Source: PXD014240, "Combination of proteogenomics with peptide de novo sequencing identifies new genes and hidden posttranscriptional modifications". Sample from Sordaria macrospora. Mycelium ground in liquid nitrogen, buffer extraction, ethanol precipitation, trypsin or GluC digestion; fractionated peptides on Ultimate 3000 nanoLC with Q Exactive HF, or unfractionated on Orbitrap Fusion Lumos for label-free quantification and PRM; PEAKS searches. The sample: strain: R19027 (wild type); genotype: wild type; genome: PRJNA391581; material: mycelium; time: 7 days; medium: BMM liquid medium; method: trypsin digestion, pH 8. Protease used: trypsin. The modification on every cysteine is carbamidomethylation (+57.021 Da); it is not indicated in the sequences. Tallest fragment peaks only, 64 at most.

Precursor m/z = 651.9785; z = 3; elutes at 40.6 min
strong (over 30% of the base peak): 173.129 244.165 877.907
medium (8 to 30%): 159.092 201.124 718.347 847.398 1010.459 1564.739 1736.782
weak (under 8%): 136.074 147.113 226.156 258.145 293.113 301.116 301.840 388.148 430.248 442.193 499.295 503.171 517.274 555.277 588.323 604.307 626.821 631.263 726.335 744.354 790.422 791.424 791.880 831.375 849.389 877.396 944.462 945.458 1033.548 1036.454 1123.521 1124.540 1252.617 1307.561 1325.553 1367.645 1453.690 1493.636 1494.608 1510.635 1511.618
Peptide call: SLGDQSDKIYENSSWPK (prob. 0.99)
Modifications: none
Elemental formula: C85H128N22O31
Calculated mass: 1952.9116 Da
Precursor error: +1.1 ppm
Share of listed intensity explained: 73%
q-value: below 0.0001
Protein: WW domain-containing protein (SMACR_12886, A0A8S8ZYV8)
Residues: 1225-1241
Precursor neutral mass: 1952.914 Da
Fragment ions:
136.074 imm(Y)
147.113 y1
159.092 imm(W)
173.129 a2
201.124 b2
226.156 y2-18
244.165 y2
258.145 b3
293.113 int YE
301.116 int GDQ
388.148 int GDQS
430.248 y3
517.274 y4
604.307 y5
718.347 y6
831.375 b8
847.398 y7
877.396 y15^2
944.462 b9
1010.459 y8
1123.521 y9
1453.690 y12
1564.739 y13-17
1736.782 y15-17